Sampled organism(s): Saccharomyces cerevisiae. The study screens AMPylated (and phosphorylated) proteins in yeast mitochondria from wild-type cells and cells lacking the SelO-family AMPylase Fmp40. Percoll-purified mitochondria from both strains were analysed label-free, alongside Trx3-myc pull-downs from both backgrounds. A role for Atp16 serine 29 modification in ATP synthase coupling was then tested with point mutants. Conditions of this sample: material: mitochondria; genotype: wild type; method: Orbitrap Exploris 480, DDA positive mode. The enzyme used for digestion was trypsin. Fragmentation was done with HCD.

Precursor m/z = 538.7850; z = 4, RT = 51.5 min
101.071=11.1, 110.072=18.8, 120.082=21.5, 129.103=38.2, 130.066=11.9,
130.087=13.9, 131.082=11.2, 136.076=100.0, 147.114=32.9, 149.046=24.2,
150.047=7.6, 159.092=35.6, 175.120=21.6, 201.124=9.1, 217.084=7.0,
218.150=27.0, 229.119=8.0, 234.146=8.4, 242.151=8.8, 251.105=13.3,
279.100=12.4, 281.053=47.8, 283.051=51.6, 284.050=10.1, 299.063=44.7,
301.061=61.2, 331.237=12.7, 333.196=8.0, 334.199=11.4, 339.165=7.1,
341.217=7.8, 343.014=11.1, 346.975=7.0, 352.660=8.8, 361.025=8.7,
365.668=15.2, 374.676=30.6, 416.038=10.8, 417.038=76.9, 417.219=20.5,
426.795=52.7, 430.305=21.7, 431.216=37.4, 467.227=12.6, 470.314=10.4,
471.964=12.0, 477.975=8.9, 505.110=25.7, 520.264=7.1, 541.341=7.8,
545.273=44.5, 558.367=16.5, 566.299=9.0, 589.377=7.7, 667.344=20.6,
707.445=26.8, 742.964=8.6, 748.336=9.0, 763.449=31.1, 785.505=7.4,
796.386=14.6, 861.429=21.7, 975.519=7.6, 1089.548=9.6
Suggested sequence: HVDHTTGLIDYDNLQVLAK, probable
Monoisotopic mass: 2151.0960 Da; Precursor error: +6.9 ppm; Backbone bonds with an ion: 9 of 18; Species: Saccharomyces cerevisiae
Fragment annotation:
m/z 147.114: y1
m/z 218.150: y2
m/z 331.237: y3
m/z 430.305: y4
m/z 558.367: y5
m/z 785.505: y7
m/z 748.336: b7
m/z 374.676: b7++
m/z 861.429: b8
m/z 431.216: b8++
m/z 1089.548: b10
m/z 545.273: b10++
m/z 129.103: y1-H2O
m/z 130.087: y1-NH3
m/z 201.124: y2-NH3
m/z 541.341: y5-NH3
m/z 365.668: b7-H2O++
m/z 101.071: immonium Q
m/z 110.072: immonium H
m/z 136.076: immonium Y